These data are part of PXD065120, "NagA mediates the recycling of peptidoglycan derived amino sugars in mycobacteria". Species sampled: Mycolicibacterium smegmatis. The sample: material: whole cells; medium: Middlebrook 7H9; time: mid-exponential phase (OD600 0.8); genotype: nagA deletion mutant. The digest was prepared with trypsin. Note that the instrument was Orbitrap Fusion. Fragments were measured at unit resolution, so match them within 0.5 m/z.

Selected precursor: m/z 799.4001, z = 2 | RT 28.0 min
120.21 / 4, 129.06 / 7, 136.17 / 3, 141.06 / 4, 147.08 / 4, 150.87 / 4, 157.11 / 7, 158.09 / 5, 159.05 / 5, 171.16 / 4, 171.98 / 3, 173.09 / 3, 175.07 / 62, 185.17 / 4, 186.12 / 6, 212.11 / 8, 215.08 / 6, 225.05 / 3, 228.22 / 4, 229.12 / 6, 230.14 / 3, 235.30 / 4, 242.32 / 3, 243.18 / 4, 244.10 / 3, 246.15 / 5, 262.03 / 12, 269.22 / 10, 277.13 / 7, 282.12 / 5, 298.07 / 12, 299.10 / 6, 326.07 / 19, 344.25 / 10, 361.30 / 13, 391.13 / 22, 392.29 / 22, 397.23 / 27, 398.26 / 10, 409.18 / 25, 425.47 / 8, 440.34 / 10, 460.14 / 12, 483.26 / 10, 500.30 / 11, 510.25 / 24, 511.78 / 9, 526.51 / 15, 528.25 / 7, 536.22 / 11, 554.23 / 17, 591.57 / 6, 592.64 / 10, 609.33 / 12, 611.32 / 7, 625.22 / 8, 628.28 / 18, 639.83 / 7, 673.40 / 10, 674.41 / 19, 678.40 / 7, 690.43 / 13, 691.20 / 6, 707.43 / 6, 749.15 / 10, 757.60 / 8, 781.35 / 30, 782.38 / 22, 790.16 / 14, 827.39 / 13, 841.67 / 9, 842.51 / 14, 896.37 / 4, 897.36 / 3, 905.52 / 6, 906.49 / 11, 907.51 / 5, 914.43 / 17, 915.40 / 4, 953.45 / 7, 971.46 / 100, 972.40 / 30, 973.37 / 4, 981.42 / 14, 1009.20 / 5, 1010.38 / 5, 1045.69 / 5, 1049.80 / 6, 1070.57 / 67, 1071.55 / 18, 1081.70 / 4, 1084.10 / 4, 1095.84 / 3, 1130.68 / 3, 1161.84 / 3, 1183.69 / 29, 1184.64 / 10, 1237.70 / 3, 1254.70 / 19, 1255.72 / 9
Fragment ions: y1-H2O = 157.11, y1 = 175.07, b3 = 186.12, a4 = 215.08, b4 = 243.18, b5 = 344.25, y3 = 361.30, b6-H2O = 397.23, b6-H2O iso1 = 398.26, a7 = 500.30, b7-H2O = 510.25, b7 = 528.25, y11++ = 592.64, b8-H2O = 609.33, y6-NH3 = 673.40, y13++ = 678.40, y6 = 690.43, y7 = 827.39, y8-H2O = 896.37, y8 = 914.43, y8 iso1 = 915.40, y9-H2O = 953.45, y9 = 971.46, y9 iso1 = 972.40, y10 = 1070.57, y10 iso1 = 1071.55, y11 = 1183.69, y11 iso1 = 1184.64, y12 = 1254.70, y12 iso1 = 1255.72
Suggested sequence: GGAGTALVGSHTEVADR
Assignment confidence: 99%
Modifications: none
Calculated mass: 1596.7856 Da
Intensity explained: 49%
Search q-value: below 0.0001
Precursor neutral mass: 1596.786 Da